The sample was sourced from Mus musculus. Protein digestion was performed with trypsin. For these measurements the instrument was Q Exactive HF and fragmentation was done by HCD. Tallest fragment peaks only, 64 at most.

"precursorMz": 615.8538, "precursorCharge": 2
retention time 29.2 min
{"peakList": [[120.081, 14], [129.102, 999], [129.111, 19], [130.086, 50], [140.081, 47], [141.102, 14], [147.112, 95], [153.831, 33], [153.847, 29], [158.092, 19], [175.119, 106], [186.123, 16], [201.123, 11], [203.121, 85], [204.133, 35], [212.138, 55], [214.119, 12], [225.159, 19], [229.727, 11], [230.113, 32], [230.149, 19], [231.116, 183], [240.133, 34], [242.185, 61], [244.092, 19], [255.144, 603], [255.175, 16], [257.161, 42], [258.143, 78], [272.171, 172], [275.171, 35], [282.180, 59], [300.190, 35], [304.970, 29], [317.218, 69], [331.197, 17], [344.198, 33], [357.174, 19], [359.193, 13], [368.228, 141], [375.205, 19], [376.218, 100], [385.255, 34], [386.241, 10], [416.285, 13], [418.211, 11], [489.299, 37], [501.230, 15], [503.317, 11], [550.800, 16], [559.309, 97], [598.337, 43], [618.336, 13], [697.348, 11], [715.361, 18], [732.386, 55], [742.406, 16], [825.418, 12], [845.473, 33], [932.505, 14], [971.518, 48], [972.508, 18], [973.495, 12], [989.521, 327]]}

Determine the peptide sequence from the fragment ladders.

The precursor ion at m/z 615.8538 carries charge 2+, so its neutral mass is 1229.693 Da.

y ladder (C-terminus first), start = water + proton (19.018):
y1 147.112: +128.094 = K
y2 275.171: +128.059 = Q
y3 376.218: +101.047 = T
y4 489.299: +113.081 = L/I
y5 618.336: +129.037 = E
y6 732.386: +114.050 = N
y7 845.473: +113.087 = L/I
y8 932.505: +87.032 = S
y9 989.521: +57.016 = G
Last y ion to whole peptide (MH+): 241.18 = a gap that could be K + L/I

Here is the b series, read from the N-terminus and starting from a proton (1.007):
b2 242.185: +241.178 = a gap that could be K + L/I
b4 386.241: +144.056 = a gap that could be G + S
b? 742.406: +356.165 = unidentified residues

Result: (241.178 Da)GSLNELTQK, incomplete where a mass is shown. L is written for L/I.

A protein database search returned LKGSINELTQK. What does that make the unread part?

LK weighs 241.179, for the gap of 241.178.
Total: 1229.698 Da calculated, 1229.693 Da from the precursor.

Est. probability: 99%
Peak identities: 147.112 = y1 +K, 275.171 = y2 +Q, 376.218 = y3 +T, 489.299 = y4 +L, 618.336 = y5 +E, 732.386 = y6 +N, 845.473 = y7 +I, 932.505 = y8 +S, 989.521 = y9 +G, 559.309 = y10²⁺ +K, 242.185 = b2 +LK, 386.241 = b4 +GS, 742.406 = b7 +INE, 129.102 = y1-H2O, 130.086 = y1-NH3, 257.161 = y2-H2O, 258.143 = y2-NH3, 359.193 = y3-NH3, 715.361 = y6-NH3, 971.518 = y9-H2O, 972.508 = y9-NH3, 550.800 = y10-NH3²⁺, 225.159 = b2-NH3, 282.180 = b3-NH3, 368.228 = b4-H2O, 357.174 = int. INE